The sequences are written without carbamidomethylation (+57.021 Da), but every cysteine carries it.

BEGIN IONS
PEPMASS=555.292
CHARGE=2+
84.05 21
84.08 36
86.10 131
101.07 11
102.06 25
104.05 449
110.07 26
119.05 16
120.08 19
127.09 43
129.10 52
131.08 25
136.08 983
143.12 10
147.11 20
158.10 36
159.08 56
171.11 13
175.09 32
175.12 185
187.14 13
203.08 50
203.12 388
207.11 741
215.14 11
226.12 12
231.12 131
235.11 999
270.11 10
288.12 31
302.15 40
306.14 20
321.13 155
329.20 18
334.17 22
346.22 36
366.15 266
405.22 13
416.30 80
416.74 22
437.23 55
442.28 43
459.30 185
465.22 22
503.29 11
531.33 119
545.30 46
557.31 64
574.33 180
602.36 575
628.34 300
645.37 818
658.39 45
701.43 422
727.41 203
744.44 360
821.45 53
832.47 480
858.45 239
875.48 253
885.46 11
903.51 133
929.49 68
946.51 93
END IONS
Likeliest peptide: YAMVADIK(carb)R (prob. 90%)
Modifications: carbamylation on K8; Chemical formula: C48H80N14O14S; Share of listed intensity explained: 73%; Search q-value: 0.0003; Precursor neutral mass: 1108.569 Da
Interpreted peaks: 175.12 is y1 +R, 346.22 is y2 +K(carb), 459.30 is y3 +I, 574.33 is y4 +D, 645.37 is y5 +A, 744.44 is y6 +V, 875.48 is y7 +M, 946.51 is y8 +A, 235.11 is b2 +YA, 366.15 is b3 +M, 465.22 is b4 +V, 329.20 is y2-17, 442.28 is y3-17, 557.31 is y4-17, 628.34 is y5-17, 727.41 is y6-17, 858.45 is y7-17, 929.49 is y8-17, 207.11 is a2, 437.23 is a4, 143.12 is internal VA-28, 171.11 is internal VA, 175.09 is internal AM-28, 203.08 is internal AM, 203.12 is internal MV-28, 231.12 is internal MV, 302.15 is internal AMV, 86.10 is imm(L/I), 104.05 is imm(M), 136.08 is imm(Y)

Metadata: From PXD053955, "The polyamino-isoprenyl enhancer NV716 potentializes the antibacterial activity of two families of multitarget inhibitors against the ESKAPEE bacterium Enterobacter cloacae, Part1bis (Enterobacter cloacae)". The sample was prepared from Enterobacter cloacae. Conditions of this sample: strain: ATCC 23355; material: cell lysate; extract: streptavidin enrichment of click-labelled proteins. Protein digestion was performed with trypsin. The mass spectrometer was Q Exactive Plus. The software merged each recognised isotope cluster into one peak at charge 1.